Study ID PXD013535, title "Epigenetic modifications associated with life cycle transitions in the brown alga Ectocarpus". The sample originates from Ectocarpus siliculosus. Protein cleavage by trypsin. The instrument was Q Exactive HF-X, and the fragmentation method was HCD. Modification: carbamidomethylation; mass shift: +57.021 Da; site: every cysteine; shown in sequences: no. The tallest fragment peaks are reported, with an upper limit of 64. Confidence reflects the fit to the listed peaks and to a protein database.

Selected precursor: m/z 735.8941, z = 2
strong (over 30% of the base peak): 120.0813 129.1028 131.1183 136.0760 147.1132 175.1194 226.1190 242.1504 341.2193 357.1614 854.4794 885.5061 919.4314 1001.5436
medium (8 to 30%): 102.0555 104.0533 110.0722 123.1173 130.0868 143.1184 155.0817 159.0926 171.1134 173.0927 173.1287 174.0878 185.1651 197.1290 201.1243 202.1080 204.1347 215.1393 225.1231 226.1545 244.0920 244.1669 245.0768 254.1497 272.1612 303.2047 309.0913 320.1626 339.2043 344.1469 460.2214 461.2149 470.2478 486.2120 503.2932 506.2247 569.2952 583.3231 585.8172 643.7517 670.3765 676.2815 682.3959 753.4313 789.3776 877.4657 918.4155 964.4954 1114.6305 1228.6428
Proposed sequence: MPQLFTAVGANPPK
Est. probability: 99%
Alternatives: none in contention
PTMs: none
Elemental formula: C67H107N17O18S
Theoretical neutral mass: 1469.7701 Da
Precursor mass error: +2.4 ppm
Backbone bonds with an ion: 10 of 13
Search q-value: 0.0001
Protein match: ATP-dependent zinc metalloprotease FtsH (ftsH, D1J722)
Protein positions: 216-229
Taxon: Ectocarpus siliculosus
Labelled peaks: y(1) at 147.1132 | y(2) at 244.1669 | y(3) at 341.2193 | y(6) at 583.3231 | y(7) at 682.3959 | y(8) at 753.4313 | y(9) at 854.4794 | y(10) at 1001.5436 | y(11) at 1114.6305 | y(13)(2+) at 670.3765 | b(3) at 357.1614 | b(4) at 470.2478 | y(1)-H2O at 129.1028 | y(1)-NH3 at 130.0868 | y(2)-H2O at 226.1545 | internal TAV-H2O at 254.1497 | internal TAV at 272.1612 | internal FTA at 320.1626 | internal PQL at 339.2043 | M immonium at 104.0533 | F immonium at 120.0813